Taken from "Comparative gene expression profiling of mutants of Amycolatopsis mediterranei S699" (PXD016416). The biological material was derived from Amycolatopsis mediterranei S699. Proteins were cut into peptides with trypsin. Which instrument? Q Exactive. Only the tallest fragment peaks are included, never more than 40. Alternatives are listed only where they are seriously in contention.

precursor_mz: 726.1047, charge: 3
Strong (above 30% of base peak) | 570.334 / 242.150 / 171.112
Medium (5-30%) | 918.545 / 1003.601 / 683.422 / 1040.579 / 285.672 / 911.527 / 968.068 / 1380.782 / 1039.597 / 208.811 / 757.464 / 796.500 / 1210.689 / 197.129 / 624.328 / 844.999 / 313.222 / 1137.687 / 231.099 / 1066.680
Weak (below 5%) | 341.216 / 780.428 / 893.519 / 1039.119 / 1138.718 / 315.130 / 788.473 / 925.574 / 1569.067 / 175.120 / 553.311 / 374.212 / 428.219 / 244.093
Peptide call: VAAVFLRPVLAQDLLPVAQR [secure, 99%]
PTMs: none; Theoretical neutral mass: 2175.2892 Da; Precursor mass error: +1.4 ppm; Backbone bonds with an ion: 15 of 19; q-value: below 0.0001; Protein's organism: Amycolatopsis mediterranei
Identified fragments: b2 171.112, y1 175.120, internal PV 197.129, b3 242.150, internal QD 244.093, y5++ 285.672, a4 313.222, internal AQD 315.130, b4 341.216, y3 374.212, y5-NH3 553.311, y5 570.334, y6 683.422, b7 757.464, y14++ 788.473, y7 796.500, y15++ 844.999, y8-H2O 893.519, y8 911.527, y16++ 918.545, y17++ 968.068, y18++ 1003.601, y19++ 1039.119, y9 1039.597, b10 1066.680, b13 1380.782